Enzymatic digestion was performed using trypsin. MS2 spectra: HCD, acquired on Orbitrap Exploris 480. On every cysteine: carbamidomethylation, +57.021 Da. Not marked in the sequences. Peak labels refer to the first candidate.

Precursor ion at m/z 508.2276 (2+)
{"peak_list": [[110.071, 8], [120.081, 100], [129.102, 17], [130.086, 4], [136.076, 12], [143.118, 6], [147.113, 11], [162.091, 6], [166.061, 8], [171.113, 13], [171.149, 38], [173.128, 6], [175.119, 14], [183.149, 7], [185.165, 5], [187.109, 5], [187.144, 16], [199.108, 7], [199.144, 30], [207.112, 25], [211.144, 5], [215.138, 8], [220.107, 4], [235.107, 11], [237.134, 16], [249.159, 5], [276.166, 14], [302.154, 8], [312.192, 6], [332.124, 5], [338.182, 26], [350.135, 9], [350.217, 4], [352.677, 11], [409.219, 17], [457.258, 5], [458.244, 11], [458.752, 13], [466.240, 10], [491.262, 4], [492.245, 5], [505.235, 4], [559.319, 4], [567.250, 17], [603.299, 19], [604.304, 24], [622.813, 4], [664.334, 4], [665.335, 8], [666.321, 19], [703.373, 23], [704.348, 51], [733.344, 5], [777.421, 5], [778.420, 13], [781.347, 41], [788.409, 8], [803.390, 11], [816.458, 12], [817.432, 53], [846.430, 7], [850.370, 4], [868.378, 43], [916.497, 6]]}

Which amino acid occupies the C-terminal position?
It is arginine (R).

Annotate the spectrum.
175.119: y1 | 338.182: y2 | 567.250: y4 | 666.321: y5 | 781.347: y6 | 868.378: y7 | 235.107: b2 | 350.135: b3 | 850.370: y7-H2O | 332.124: b3-H2O | 207.112: a2 | 120.081: immonium F | 136.076: immonium Y

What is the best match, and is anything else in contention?
1. FSDVNDYR: almost certain, 99%
Probably mixed in: TPIVVNDTR [z=2] - 199.108: b2 | 276.166: y2 | 312.192: b3 | 505.235: y4 | 604.304: y5 | 703.373: y6 | 816.458: y7